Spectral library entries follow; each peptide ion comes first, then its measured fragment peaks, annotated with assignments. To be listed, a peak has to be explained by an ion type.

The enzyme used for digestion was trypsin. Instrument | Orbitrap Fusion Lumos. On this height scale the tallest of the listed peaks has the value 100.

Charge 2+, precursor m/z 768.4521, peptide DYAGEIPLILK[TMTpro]
251.10	23	a2
258.11	26	internal-AGE
279.10	42	b2
300.16	12	internal-GEI
324.23	14	internal-IPL
350.13	22	b3
407.16	15	b4
451.32	82	y1
536.20	26	b5
564.40	73	y2
677.49	28	y3
887.62	94	y5
888.63	100	y5 isotope
Probability: 0.99

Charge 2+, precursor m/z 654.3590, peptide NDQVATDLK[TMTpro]
200.14	7	internal-QV-CO
202.08	4	a2
228.13	4	internal-QV
230.08	19	b2
244.09	9	internal-DQ
299.17	3	internal-QVA
305.21	6	whole tag
340.12	9	b3-H2O
341.11	17	b3-NH3
343.16	5	internal-DQV
358.14	100	b3
429.21	6	a4
440.18	5	b4-NH3
451.32	52	y1
457.20	15	b4
528.24	3	b5
530.82	4	y7-H2O²⁺
564.40	48	y2
679.43	32	y3
762.47	3	y4-H2O
780.48	44	y4
833.50	10	y5-H2O
851.51	77	y5
950.59	16	y6
Probability: 0.99